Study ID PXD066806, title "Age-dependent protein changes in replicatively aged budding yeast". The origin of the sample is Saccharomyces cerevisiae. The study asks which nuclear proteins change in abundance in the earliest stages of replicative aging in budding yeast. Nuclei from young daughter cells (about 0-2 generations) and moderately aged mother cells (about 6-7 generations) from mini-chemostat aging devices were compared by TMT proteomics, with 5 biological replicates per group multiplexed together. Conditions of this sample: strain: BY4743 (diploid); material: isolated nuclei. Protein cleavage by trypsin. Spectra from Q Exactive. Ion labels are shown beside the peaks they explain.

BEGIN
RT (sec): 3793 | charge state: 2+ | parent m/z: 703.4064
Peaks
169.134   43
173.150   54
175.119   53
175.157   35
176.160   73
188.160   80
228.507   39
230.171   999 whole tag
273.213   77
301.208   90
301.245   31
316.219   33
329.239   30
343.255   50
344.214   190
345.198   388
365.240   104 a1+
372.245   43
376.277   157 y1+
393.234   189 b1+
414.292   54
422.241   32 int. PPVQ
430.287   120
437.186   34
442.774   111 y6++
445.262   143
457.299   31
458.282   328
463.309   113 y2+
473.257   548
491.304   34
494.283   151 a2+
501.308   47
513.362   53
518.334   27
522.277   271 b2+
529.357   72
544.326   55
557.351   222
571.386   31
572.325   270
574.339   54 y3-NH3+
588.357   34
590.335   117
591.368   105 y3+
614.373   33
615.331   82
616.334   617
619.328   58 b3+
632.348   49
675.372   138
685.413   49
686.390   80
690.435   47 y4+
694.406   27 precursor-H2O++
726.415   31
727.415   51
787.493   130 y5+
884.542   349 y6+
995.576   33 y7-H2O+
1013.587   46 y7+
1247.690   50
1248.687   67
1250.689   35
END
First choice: [TMT6plex]-YEPPVQSK[TMT6plex] [confident, 99%]
Mods: a TMT 6/10/11-plex tag on the N-terminus and a TMT 6/10/11-plex tag on K8 | Formula: C59[13C]8H106N12[15N]2O18 | Matched intensity: 38% | Measured neutral mass: 1404.798 Da | Order not shown by the fragments: none